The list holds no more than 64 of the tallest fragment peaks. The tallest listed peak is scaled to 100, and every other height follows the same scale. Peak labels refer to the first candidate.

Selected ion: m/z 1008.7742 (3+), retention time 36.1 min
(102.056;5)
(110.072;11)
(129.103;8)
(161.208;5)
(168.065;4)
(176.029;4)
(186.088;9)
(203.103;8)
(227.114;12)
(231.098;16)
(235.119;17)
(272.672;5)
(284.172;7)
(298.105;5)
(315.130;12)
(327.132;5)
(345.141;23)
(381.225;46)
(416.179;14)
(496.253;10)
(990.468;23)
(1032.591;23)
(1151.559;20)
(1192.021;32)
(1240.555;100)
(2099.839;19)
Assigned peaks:
- y(2) +HK, 284.172
- y(3) +P, 381.225
- y(4) +D, 496.253
- y(27)++, 1192.021
- y(28)++ +P, 1240.555
- b(2) +TE, 231.098
- b(3) +N, 345.141
- b(4) +A, 416.179
- y(1)-H2O, 129.103
- b(3)-H2O, 327.132
- a(2), 203.103
- internal-NA, 186.088
- internal-PH, 235.119
- internal-ENA, 315.130
- Imm-E, 102.056
- Imm-H, 110.072
Candidates:
- TENAEPPPHGPGGPGGGGGAGAGGAENYDDPHK (prob. 90%)
Modified residues: none
Formula: C126H182N40O48
Monoisotopic mass: 3023.3030 Da
Share of listed intensity explained: 73%
Bond coverage: 8 of 32
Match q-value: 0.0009
Protein: Heterogeneous nuclear ribonucleoprotein L (LOC101749377, A0A8V0Y526)
Location: 33-65
Precursor neutral mass: 3023.301 Da

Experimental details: The sample analysed here came from Gallus gallus. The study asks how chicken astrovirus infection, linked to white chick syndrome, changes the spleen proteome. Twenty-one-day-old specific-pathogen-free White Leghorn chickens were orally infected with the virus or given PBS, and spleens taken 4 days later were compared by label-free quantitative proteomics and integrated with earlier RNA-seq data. Recorded for this sample: strain: specific-pathogen-free White Leghorn; material: spleen; time: 4 days post-infection. Proteins were cut into peptides with trypsin. Instrument for these spectra: Q Exactive.